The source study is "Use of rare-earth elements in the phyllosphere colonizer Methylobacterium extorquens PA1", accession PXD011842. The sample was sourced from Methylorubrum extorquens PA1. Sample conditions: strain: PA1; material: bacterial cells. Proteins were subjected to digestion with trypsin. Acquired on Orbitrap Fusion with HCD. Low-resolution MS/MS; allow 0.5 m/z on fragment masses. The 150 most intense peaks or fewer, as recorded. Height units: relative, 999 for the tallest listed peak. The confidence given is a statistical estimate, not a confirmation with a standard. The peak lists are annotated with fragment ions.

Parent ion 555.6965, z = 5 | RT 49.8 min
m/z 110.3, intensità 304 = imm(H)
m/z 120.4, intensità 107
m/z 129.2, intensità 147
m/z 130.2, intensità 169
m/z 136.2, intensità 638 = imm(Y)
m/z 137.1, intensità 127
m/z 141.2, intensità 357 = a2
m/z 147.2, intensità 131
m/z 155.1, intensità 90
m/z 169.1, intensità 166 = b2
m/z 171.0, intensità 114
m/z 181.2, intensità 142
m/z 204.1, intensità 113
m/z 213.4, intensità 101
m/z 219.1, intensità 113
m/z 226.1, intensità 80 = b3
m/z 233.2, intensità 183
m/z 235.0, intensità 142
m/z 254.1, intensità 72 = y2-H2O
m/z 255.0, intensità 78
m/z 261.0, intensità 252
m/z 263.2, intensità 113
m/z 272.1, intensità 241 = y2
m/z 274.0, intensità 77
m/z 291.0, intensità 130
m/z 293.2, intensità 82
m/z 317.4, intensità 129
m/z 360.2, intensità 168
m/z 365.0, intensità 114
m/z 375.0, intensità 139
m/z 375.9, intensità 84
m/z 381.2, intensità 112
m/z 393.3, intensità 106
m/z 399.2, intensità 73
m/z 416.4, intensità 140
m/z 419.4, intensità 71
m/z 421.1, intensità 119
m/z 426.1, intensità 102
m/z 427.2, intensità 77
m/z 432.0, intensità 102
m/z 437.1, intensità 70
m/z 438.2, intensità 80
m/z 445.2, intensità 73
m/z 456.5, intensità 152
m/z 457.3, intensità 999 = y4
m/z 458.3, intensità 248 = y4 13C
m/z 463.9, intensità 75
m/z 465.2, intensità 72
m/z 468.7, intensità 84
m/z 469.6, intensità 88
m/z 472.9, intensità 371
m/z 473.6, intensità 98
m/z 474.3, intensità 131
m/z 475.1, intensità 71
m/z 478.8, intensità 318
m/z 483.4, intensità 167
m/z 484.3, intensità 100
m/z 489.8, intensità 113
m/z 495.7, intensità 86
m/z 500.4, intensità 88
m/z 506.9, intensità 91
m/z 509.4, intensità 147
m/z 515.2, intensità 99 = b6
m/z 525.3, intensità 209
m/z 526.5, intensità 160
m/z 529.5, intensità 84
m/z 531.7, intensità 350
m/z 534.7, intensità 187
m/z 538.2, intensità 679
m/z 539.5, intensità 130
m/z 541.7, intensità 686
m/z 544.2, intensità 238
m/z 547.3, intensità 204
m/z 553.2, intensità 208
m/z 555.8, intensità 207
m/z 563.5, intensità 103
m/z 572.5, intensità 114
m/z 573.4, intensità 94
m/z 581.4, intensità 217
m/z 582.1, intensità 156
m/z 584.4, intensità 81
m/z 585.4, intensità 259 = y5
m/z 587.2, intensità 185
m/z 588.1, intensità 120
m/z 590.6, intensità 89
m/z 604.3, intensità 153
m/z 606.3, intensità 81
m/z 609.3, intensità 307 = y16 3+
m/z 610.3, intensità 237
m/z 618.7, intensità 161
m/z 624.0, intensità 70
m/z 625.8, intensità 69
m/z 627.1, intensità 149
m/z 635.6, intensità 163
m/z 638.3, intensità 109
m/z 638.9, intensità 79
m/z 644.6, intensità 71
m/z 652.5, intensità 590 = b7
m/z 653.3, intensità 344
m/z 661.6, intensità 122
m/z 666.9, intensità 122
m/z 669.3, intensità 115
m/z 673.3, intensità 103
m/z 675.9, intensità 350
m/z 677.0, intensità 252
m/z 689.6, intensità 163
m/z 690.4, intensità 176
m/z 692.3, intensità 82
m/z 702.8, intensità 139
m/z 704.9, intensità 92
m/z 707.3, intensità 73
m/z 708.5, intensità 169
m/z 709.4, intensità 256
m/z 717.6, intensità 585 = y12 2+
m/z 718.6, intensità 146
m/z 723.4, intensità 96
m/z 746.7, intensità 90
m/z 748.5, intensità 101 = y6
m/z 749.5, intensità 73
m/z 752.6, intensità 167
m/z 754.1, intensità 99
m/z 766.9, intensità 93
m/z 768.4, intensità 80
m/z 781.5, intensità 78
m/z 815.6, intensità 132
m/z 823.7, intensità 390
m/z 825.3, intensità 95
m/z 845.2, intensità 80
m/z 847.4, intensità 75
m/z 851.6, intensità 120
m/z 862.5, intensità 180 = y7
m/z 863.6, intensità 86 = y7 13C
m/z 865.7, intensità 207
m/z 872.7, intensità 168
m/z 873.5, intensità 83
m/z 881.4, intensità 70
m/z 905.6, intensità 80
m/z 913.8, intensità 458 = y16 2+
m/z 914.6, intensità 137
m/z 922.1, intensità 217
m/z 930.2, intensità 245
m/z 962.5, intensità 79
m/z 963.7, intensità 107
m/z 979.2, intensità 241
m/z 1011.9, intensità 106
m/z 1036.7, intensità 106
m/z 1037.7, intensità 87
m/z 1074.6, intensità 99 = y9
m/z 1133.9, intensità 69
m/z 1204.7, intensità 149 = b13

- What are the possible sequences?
  1) APGAFAHPTVPSAHPYVLVNYQGKPR, probability 0.99

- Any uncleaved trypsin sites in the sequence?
  None present.

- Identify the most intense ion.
  mz=457.3; ion=y4; description=the last 4 residues (GKPR), charge 1+